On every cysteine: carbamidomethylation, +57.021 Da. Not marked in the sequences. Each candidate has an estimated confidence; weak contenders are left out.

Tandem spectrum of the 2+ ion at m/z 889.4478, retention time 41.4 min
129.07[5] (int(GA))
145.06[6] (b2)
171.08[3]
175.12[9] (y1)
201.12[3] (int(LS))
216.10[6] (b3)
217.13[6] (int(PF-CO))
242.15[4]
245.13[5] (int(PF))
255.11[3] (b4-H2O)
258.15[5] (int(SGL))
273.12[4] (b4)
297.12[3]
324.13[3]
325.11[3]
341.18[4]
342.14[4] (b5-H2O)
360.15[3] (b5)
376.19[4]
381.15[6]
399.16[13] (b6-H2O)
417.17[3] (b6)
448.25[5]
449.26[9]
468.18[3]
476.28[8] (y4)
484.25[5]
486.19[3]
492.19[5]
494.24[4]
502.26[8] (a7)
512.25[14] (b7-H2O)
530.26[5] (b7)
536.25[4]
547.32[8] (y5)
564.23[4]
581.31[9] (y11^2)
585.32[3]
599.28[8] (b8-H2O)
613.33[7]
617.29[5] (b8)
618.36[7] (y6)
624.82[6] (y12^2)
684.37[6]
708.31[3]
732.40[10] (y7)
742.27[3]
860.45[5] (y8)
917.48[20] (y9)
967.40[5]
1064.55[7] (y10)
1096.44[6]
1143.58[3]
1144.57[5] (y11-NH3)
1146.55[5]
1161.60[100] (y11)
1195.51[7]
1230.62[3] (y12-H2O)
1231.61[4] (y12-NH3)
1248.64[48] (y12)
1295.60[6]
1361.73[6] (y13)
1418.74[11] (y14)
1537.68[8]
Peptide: SGAGSGLSPFGQNAASTIR
Confidence: almost certain
Modified residues: none; Formula: C74H120N24O27; Intensity explained: 74%; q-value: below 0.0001; Order not fixed by the main ion series: S1-G2, S16-I18
Likely also present: IQGGDIVEMQGDEMTR/2 at m/z 889.91, with 242.15 is b2, 536.25 is y4, 967.40 is y8, 1096.44 is y9, 1195.51 is y10

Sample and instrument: The digest was prepared with trypsin. Fragmentation was done with HCD.